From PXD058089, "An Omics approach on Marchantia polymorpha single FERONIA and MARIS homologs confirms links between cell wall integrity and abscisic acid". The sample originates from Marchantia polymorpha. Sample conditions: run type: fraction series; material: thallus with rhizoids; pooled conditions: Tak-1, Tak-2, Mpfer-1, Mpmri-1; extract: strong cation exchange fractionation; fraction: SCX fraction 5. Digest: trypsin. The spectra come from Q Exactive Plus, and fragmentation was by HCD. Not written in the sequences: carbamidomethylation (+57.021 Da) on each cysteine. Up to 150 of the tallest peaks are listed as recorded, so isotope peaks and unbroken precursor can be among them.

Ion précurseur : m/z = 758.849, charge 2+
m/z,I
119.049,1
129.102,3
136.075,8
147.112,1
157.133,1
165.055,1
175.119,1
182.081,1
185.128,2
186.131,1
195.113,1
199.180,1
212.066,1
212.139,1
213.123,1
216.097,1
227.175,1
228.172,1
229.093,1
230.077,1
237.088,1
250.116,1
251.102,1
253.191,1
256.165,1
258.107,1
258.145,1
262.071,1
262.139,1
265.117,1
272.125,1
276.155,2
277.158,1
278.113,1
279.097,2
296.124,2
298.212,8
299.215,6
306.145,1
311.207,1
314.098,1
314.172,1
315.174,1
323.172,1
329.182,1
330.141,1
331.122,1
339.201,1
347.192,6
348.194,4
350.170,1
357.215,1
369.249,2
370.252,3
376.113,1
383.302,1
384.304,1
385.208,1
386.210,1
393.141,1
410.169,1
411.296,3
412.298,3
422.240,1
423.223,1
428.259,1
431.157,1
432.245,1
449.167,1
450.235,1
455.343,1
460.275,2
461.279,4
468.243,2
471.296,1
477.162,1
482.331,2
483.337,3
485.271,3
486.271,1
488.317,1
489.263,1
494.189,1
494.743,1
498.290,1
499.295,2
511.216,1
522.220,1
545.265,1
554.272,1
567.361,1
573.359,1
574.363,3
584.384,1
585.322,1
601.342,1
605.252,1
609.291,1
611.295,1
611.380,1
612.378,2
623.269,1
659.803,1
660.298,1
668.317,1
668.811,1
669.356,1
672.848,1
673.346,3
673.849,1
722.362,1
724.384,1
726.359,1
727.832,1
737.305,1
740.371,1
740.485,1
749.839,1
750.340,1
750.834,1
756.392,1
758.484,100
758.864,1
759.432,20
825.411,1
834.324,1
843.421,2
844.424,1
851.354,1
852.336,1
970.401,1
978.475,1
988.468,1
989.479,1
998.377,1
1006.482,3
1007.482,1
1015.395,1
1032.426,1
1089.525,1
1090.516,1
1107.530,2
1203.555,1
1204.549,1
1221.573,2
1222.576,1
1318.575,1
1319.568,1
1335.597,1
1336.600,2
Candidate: KVEQPSSSYTNNY
Estimated confidence: 99%
Mods: none; Calculated monoisotopic mass: 1515.6842 Da; Explained intensity: 17%; Cleavages seen: 10 of 12; Residues the ladder does not order: K1-V2, P5-S6
Fragment assignments: imm Y at 136.08; b9 at 1006.48; b4 at 485.27; y2 at 296.12; b4-17 at 468.24; b11 at 1221.57; b8 at 843.42; b10 at 1107.53; y2-17 at 279.10; y1 at 182.08; b10-18 at 1089.53; y9-17 at 1015.40; b3-18 at 339.20; y9 at 1032.43; b6 at 669.36; b7 at 756.39; y3-17 at 393.14; b9-18 at 988.47; b3 at 357.22; y4-17 at 494.19; precursor-17^2 at 750.34; b2 at 228.17; b8-18 at 825.41; b9 isotope at 1007.48; b10^2 at 554.27; b12^2 at 668.32; b11 isotope at 1222.58; b12-17^2 at 659.80; internal PSS at 272.13; b11-18 at 1203.56; internal TNN at 330.14; y2-18 at 278.11; y3 at 410.17; b9-18 isotope at 989.48; b12-17 isotope at 1319.57; b8 isotope at 844.42; y4 at 511.22; internal PSSSYT at 623.27; b10-18^2 at 545.27; b4 isotope at 486.27; precursor-18^2 at 749.84; internal PSSSY at 522.22; b11^2 at 611.30; b11-18 isotope at 1204.55; b12-17 at 1318.58; b9-18^2 at 494.74